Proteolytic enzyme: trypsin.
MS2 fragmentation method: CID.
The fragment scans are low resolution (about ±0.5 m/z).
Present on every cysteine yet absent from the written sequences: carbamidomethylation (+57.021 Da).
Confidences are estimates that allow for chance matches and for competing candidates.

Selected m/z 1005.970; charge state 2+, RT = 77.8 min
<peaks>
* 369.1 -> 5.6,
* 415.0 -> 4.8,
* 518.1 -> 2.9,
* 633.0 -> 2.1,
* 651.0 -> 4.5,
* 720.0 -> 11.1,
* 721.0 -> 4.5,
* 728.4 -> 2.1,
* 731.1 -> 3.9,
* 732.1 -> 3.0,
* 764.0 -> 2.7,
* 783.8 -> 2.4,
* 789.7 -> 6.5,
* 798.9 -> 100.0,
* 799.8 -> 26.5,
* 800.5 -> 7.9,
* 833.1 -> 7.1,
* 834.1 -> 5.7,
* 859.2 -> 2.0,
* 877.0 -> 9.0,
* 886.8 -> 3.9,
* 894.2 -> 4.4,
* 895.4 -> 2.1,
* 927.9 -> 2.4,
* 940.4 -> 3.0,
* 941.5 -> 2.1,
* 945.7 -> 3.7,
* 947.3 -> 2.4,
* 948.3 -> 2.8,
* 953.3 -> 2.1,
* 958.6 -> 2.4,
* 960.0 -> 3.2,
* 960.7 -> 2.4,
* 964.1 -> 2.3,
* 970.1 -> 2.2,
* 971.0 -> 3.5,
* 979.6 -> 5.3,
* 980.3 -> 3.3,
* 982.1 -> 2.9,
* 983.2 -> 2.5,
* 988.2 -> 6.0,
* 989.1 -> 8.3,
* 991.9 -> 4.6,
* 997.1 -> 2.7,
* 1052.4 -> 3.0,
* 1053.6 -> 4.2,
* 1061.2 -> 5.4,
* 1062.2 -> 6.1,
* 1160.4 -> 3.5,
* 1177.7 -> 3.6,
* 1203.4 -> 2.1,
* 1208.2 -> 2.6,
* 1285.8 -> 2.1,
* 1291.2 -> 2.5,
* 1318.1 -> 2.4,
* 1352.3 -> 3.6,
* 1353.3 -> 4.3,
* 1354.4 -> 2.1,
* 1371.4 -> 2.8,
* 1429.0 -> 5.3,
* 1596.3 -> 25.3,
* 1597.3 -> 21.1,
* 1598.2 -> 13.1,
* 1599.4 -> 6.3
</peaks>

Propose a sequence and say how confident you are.
EEGVPFGSFDILSDDEVR
ID confidence: 99%

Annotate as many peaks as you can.
518.1,y4
633.0,y5 +D
720.0,y6 +S
833.1,y7 +L
1061.2,y9 +DI
1208.2,y10 +F
1352.3,y12 +GS
1596.3,y14 +PF
798.9,y14²⁺
877.0,y16²⁺ +GV
415.0,b4
1291.2,b12
721.0,y6 isotope
1597.3,y14 isotope